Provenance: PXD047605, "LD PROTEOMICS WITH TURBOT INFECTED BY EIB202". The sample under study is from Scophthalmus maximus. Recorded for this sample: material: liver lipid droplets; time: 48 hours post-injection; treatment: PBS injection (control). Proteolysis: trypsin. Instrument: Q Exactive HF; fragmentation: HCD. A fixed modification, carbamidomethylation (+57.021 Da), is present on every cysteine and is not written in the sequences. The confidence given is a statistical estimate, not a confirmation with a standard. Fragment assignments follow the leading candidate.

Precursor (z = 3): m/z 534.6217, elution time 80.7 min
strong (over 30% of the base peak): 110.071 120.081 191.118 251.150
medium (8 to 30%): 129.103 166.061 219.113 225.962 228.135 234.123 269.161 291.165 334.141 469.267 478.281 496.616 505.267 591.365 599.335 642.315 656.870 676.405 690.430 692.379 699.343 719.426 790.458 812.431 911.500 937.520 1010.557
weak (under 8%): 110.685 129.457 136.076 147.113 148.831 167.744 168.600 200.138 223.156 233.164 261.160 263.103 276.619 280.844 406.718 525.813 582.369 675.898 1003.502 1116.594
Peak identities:
269.161 → y2 +HL
582.369 → y5 +TVL
719.426 → y6 +H
790.458 → y7 +A
937.520 → y8 +F
469.267 → y8++
525.813 → y9++ +L
599.335 → y10++ +F
692.379 → y12++ +AD
219.113 → b2 +AF
251.150 → y2-H2O
191.118 → a2
233.164 → internal FL-CO
261.160 → internal FL
263.103 → internal DF
334.141 → internal FAD
110.071 → immonium H
120.081 → immonium F
Assignment: AFADFLFAHTVLHL
Posterior probability: 0.99
Calculated mass: 1600.8402 Da | Precursor error: +1.9 ppm | Matched intensity: 55% | Bonds covered: 8 of 13 | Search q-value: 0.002 | Protein's organism: Scophthalmus maximus | Specificity: one end was not made by the enzyme